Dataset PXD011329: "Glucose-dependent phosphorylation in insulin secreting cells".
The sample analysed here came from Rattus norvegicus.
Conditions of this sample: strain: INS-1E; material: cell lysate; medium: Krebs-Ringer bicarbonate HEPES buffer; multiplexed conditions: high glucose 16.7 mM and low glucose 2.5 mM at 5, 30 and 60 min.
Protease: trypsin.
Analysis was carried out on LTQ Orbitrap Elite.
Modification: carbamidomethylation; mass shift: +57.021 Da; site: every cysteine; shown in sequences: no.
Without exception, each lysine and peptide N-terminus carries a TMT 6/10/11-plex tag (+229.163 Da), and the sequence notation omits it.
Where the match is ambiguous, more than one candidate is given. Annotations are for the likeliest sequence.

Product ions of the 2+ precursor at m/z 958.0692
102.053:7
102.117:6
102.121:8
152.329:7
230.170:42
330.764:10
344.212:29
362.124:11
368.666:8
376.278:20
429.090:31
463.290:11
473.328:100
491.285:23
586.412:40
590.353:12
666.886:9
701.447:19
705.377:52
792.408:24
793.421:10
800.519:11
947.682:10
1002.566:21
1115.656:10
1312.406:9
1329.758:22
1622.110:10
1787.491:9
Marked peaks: 473.328 y2, 705.377 b4, 230.170 whole tag, 586.412 y3, 344.212 b1, 792.408 b5, 491.285 b2, 1002.566 b7, 376.278 y1, 701.447 y4, 590.353 b3, 800.519 y5, 463.290 a2
Match: NFVDSPIIVDIPK [confident]
Elemental formula: C84[13C]8H149N17[15N]2O24
Calculated mass: 1914.1232 Da
Share of listed intensity explained: 70%
Cleavages seen: 11 of 12
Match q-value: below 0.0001
Source protein: Glucosylceramidase (Gba1, B2RYC9)
Precursor neutral mass: 1914.124 Da
Stretches of unproven order: P6-I7